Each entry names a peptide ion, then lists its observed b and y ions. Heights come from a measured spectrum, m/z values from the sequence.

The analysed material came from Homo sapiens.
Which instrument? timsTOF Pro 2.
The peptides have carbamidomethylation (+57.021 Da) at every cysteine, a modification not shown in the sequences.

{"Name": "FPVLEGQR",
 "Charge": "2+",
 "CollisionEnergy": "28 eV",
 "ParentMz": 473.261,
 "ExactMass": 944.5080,
 "mzs": [245.1284,344.1969,360.1990,457.2809,489.2416,602.3256,701.3940,798.4468],
 "intensities": [33,28,40,29,73,100,74,93],
 "ann": ["b2","b3","y3","b4","y4","y5","y6","y7"]}

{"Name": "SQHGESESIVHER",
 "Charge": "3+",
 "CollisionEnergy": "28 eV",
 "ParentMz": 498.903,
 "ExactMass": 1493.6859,
 "mzs": [221.1139,270.6481,304.1616,370.7061,441.2205,478.2094,478.7434,539.2208,540.2889,571.7755,596.2731,626.2529,640.3049,653.3729,660.7944,740.4050,755.2955,842.3275,869.4476,955.4116,956.4796,1054.4800,1085.5222,1142.5437],
 "intensities": [28,20,19,16,100,24,41,19,62,30,25,24,44,7,33,56,15,26,18,19,12,16,19,28],
 "ann": ["y3 2+","y4 2+","y2","y6 2+","y3","b9 2+","y8 2+","b5","y4","y10 2+","b11 2+","b6","y11 2+","y5","b12 2+","y6","b7","b8","y7","b9","y8","b10","y9","y10"]}

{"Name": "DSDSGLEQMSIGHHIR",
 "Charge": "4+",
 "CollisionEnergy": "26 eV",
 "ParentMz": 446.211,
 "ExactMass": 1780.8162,
 "mzs": [405.1252,410.2328,425.2619,462.1467,562.3209,619.3423,689.3564,732.4264,804.3596,950.4989],
 "intensities": [55,86,75,73,12,83,100,59,9,62],
 "ann": ["b4","y7 2+","y3","b5","y4","y5","y12 2+","y6","b15 2+","y8"]}

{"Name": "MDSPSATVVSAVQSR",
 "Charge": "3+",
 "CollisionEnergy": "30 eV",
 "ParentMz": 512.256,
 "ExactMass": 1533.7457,
 "mzs": [247.0747,262.1510,390.2096,431.1595,489.2780,518.1915,560.3151,589.2286,647.3471,690.2763,746.4155,789.3447,845.4839,888.4131,946.5316,1104.6007],
 "intensities": [25,18,21,28,64,11,25,18,100,24,43,14,32,14,9,20],
 "ann": ["b2","y2","y3","b4","y4","b5","y5","b6","y6","b7","y7","b8","y8","b9","y9","y11"]}

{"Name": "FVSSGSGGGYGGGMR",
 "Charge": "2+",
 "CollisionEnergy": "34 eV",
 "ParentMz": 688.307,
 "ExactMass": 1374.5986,
 "mzs": [247.1441,334.1761,420.2024,477.2238,478.2296,565.2617,622.2831,640.2872,679.3046,697.3086,736.3260,754.3301,811.3516,898.3836,899.3893,955.4050,956.4108,1042.4370,1129.4691],
 "intensities": [45,38,41,25,43,32,18,17,90,23,29,51,100,47,36,31,31,32,79],
 "ann": ["b2","b3","y4","y5","b5","b6","b7","y6","b8","y7","b9","y8","y9","y10","b10","y11","b11","y12","y13"]}

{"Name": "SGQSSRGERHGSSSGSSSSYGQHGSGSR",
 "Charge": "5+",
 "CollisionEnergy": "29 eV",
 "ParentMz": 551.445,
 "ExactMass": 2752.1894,
 "mzs": [300.6461,393.1861,406.2045,463.2259,474.7177,518.2338,561.7498,600.2849,605.2658,613.7847,648.7818,657.3007,700.8167,728.3434,729.3275,764.3246,772.8434,785.3649,816.3595,903.3915,1035.4602,1122.4923],
 "intensities": [74,56,84,70,41,56,62,69,70,50,100,74,41,51,31,17,75,45,63,36,36,30],
 "ann": ["y6 2+","y8 2+","y4","y5","y9 2+","y10 2+","y11 2+","y6","y12 2+","b12 2+","y13 2+","b13 2+","b14 2+","y7","b15 2+","y16 2+","b16 2+","y8","b17 2+","b19 2+","y10","y11"]}

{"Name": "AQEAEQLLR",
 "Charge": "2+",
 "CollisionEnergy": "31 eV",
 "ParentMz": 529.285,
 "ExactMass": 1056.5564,
 "mzs": [288.2030,329.1456,401.2871,529.2253,529.3456,657.2839,658.3882,729.4254,858.4680],
 "intensities": [50,100,45,37,88,39,71,96,59],
 "ann": ["y2","b3","y3","b5","y4","b6","y5","y6","y7"]}

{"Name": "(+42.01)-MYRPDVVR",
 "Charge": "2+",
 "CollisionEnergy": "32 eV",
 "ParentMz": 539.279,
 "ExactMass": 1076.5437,
 "mzs": [274.1874,373.2558,488.2827,493.2228,585.3355,705.3025,804.3709,903.4393,904.4999],
 "intensities": [34,64,14,48,100,95,81,27,23],
 "ann": ["y2","y3","y4","b3","y5","b5","b6","b7","y7"]}

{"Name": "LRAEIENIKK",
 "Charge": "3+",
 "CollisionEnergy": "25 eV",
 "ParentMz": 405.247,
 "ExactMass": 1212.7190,
 "mzs": [270.1924,275.2078,341.2296,388.2918,413.7245,470.2665,470.2722,502.3347,534.3140,550.8248,583.3562,631.3774,712.3988,826.4418,939.5258],
 "intensities": [33,20,11,23,42,100,77,40,14,9,25,59,26,14,30],
 "ann": ["b2","y2","b3","y3","b7 2+","b8 2+","b4","y4","b9 2+","y9 2+","b5","y5","b6","b7","b8"]}

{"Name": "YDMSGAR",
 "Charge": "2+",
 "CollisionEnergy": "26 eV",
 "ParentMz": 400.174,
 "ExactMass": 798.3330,
 "mzs": [279.0975,303.1775,390.2096,410.1380,521.2501,636.2770],
 "intensities": [4,10,38,2,63,100],
 "ann": ["b2","y3","y4","b3","y5","y6"]}

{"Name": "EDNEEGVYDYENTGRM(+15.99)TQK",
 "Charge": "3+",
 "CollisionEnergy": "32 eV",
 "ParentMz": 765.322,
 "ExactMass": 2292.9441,
 "mzs": [359.1198,476.2375,540.7587,617.2049,622.2904,679.8039,761.3356,773.2948,810.8698,839.3805,903.9018,968.4231,1025.4446],
 "intensities": [66,100,65,31,26,74,52,54,57,85,50,28,50],
 "ann": ["b3","y8 2+","y9 2+","b5","y10 2+","y11 2+","y12 2+","b7","y13 2+","y14 2+","y15 2+","y16 2+","y17 2+"]}